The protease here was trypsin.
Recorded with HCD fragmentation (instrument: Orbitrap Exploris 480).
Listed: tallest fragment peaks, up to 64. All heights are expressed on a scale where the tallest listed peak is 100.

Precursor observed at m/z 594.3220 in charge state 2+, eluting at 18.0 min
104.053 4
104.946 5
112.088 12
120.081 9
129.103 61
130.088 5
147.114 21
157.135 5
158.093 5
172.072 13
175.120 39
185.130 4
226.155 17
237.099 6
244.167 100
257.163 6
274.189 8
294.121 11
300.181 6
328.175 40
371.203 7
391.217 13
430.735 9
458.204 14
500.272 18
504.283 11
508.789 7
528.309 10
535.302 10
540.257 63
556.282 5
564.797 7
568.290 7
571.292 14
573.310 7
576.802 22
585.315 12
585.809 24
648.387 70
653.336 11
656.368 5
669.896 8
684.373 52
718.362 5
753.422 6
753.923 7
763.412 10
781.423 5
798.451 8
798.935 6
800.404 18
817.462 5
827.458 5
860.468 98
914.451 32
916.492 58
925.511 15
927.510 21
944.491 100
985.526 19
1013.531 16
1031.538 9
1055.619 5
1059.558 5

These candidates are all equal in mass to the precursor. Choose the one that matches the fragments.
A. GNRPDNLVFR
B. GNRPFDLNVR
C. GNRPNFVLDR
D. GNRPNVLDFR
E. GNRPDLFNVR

Final answer: E, GNRPDLFNVR.

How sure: almost certain
Fragment matches: 112.088: Imm-R-NH3; 120.081: Imm-F; 158.093: y1-NH3+; 172.072: b2+; 175.120: y1+; 257.163: y2-NH3+; 274.189: y2+; 300.181: a3+; 328.175: b3+; 371.203: y3-NH3+; 430.735: y7++; 500.272: y8-NH3++; 508.789: y8++; 535.302: y4+; 540.257: b5+; 585.315: p-H2O++; 585.809: p-NH3++; 648.387: y5+; 653.336: b6+; 763.412: y6+; 800.404: b7+; 860.468: y7+; 914.451: b8+; 985.526: a9+; 1013.531: b9+
Likely also present: GREDILPYPK (2+), giving 147.114: y1+; 244.167: y2+; 458.204: b4+; 504.283: y4+; 684.373: b6+; 781.423: b7+; 944.491: b8+